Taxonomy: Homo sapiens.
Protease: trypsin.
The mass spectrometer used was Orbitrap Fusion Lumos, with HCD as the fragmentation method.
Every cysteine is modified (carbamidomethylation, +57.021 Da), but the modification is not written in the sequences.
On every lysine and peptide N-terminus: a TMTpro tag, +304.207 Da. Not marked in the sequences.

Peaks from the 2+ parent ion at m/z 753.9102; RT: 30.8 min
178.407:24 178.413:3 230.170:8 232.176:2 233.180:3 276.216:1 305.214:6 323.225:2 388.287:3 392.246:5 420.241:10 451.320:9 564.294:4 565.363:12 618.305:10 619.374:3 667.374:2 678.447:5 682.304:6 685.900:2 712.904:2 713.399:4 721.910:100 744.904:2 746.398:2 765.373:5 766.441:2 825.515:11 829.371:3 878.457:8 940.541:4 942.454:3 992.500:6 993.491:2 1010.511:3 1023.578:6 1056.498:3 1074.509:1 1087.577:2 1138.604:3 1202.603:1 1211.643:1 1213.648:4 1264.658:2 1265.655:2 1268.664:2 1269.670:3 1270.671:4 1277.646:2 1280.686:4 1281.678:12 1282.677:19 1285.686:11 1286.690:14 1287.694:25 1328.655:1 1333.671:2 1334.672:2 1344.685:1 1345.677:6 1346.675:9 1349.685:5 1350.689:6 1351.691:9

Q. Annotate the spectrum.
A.
451.32  y1
565.36  y2
678.45  y3
825.52  y4
940.54  y5
1087.58  y6
420.24  b1
682.30  b3
829.37  b4
942.45  b5
1056.50  b6
1023.58  y6-CH4SO
618.31  b3-CH4SO
765.37  b4-CH4SO
878.46  b5-CH4SO
992.50  b6-CH4SO
392.25  a1
721.91  precursor-CH4SO++
744.90  precursor-H2O++
305.21  tag ion

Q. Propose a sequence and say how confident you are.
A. DM(ox)DFLNK [high]